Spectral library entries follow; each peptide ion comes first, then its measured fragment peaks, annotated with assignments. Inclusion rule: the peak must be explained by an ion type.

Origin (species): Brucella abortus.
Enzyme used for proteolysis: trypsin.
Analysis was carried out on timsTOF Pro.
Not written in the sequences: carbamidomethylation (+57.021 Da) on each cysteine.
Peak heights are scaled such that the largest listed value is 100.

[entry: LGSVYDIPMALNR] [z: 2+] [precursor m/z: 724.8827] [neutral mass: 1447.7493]
# M/Z	relative abundance	assignment
258.144	2.1	b3
289.165	4.7	y2
329.219	2.0	a4
339.205	5.3	b4-18
357.212	6.9	b4
402.248	1.9	y3
465.198	3.1	int. SVYD
473.278	5.9	y4
502.273	3.0	b5-18
520.280	5.0	b5
546.782	6.3	y9^2+
617.302	2.2	b6-18
635.302	23.0	b6
659.345	2.2	y12-18^2+
701.376	100.0	y6
720.396	2.4	a7
730.370	4.0	b7-18
748.384	6.6	b7
814.459	10.5	y7
845.438	5.7	b8
929.487	16.4	y8
1092.552	27.2	y9
1191.607	2.9	y10
1335.694	1.9	y12
P(correct): 99%

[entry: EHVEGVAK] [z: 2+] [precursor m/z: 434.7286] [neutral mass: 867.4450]
# M/Z	relative abundance	assignment
218.149	15.4	y2
249.099	100.0	b2-18
267.110	38.2	b2
286.140	15.2	int. VEG
317.220	6.6	y3
348.163	22.4	b3-18
357.176	3.2	int. EGVA
357.209	8.6	y4-17
366.181	5.4	b3
370.213	12.7	y7^2+
374.246	7.5	y4
477.213	10.4	b4-18
495.227	13.1	b4
503.278	15.8	y5
534.233	18.8	b5-18
552.232	24.4	b5
602.352	77.6	y6
633.299	9.1	b6-18
651.304	17.4	b6
P(correct): 99%

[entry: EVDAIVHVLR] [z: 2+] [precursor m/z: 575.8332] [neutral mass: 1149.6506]
# M/Z	relative abundance	assignment
286.142	4.8	int. VDA
300.155	6.0	int. DAI
326.136	19.5	b3-18
368.746	8.1	y6^2+
387.273	7.5	y3
397.173	5.5	b4-18
399.227	9.6	int. VDAI
404.261	6.5	y7^2+
510.256	2.3	b5-18
511.315	7.7	y9^2+
524.334	31.8	y4
528.268	11.9	b5
566.827	37.4	p-18^2+
606.370	3.8	y5-17
609.325	3.9	b6-18
623.400	83.4	y5
736.486	28.2	y6
807.521	19.6	y7
922.550	100.0	y8
976.560	5.1	b9
P(correct): 99%

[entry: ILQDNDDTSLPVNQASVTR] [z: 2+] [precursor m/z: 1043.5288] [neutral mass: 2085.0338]
# M/Z	relative abundance	assignment
199.179	3.0	a2
276.169	4.1	y2
355.234	3.3	b3
446.156	3.9	int. NDDT
473.162	7.6	int. QDND
533.296	4.0	y5
661.367	6.3	y6
699.339	2.3	b6
775.413	5.6	y7
921.932	3.2	y17-17^2+
930.443	3.4	y17^2+
971.525	46.2	y9
984.415	6.3	b9-18
986.986	5.1	y18^2+
1002.439	5.5	b9
1034.517	8.5	p-18^2+
1084.595	4.4	y10
1087.528	3.9	a10
1098.504	11.2	b10-17
1115.509	4.7	b10
1272.694	3.4	y12
2086.046	100.0	p
P(correct): 99%